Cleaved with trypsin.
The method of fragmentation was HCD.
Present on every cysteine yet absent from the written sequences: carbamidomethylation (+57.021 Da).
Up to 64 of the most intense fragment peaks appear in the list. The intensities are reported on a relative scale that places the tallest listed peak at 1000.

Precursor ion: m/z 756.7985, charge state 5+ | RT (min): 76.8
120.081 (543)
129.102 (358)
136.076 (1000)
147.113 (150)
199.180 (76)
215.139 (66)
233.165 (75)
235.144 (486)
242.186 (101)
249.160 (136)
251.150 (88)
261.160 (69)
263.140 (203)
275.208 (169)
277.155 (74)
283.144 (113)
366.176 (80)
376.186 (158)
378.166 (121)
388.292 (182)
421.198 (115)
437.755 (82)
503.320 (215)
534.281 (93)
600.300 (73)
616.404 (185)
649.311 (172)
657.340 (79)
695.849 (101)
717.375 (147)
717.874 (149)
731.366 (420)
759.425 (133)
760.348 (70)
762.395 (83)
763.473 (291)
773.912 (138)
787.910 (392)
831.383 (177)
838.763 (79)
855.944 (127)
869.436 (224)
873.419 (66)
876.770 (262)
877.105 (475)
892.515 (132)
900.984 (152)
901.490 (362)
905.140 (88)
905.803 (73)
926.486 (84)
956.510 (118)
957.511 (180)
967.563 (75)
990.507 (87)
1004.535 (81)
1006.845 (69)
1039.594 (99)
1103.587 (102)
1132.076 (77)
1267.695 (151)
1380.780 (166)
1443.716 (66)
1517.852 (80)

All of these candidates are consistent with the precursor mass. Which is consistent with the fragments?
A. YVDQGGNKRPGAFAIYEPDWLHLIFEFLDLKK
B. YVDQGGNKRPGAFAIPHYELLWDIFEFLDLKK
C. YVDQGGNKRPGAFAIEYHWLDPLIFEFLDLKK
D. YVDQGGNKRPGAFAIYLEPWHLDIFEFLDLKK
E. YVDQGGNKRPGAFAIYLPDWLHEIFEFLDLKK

D

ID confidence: 0.99
Fragment ions: F immonium = 120.08 | y1-H2O = 129.10 | Y immonium = 136.08 | y1 = 147.11 | IF-CO internal = 233.17 | a2 = 235.14 | LK internal = 242.19 | IY-CO internal = 249.16 | HL internal = 251.15 | IF internal = 261.16 | b2 = 263.14 | y2 = 275.21 | IY internal = 277.16 | HLD internal = 366.18 | DIF internal = 376.19 | b3 = 378.17 | y3 = 388.29 | PWH internal = 421.20 | y7-H2O^2+ = 437.76 | y4 = 503.32 | PWHL internal = 534.28 | y5 = 616.40 | PWHLD internal = 649.31 | b13^2+ = 695.85 | b14^2+ = 731.37 | y12^2+ = 759.43 | PWHLDI internal = 762.40 | y6 = 763.47 | b15^2+ = 787.91 | b16^2+ = 869.44 | b23^3+ = 876.77 | b23^3+ isotope = 877.11 | y7 = 892.52 | y14^2+ = 900.98 | y15-H2O^2+ = 956.51 | b18^2+ = 990.51 | y8 = 1039.59 | y17^2+ = 1103.59 | b20^2+ = 1132.08 | y10 = 1267.70 | y11 = 1380.78 | b14-H2O = 1443.72 | y12 = 1517.85